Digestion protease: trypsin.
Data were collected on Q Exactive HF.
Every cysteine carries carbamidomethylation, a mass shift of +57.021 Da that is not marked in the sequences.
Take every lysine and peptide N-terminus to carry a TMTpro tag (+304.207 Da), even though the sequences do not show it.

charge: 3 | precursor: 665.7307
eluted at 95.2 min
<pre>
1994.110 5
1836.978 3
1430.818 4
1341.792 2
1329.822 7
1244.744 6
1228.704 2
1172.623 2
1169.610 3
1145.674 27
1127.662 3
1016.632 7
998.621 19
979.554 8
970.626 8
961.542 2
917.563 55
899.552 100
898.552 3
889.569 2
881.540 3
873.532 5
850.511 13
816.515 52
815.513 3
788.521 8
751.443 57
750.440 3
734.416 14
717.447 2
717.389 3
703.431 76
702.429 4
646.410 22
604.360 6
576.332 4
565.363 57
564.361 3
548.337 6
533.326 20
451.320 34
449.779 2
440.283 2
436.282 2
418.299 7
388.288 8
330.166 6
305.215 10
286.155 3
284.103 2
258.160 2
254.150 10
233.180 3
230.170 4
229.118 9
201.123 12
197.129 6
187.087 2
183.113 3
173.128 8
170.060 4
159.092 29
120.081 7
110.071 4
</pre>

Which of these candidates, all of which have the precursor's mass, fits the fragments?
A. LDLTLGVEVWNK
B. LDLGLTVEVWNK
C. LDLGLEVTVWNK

Candidate B, LDLGLTVEVWNK.

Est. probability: 0.99
Peak labels:
imm W: 159.09
internal TV-CO: 173.13
internal TV-H2O: 183.11
internal TV: 201.12
internal DL: 229.12
internal VW-CO: 258.16
internal VW: 286.16
whole tag: 305.22
internal TVE: 330.17
b1: 418.30
y1: 451.32
b2: 533.33
y2-NH3: 548.34
y2: 565.36
b3: 646.41
b4: 703.43
y3-NH3: 734.42
y3: 751.44
a5: 788.52
b5: 816.52
y4: 850.51
a6: 889.57
b6-H2O: 899.55
b6: 917.56
y5-H2O: 961.54
y5: 979.55
b7-H2O: 998.62
b7: 1016.63
b8-H2O: 1127.66
b8: 1145.67
b9: 1244.74
b10: 1430.82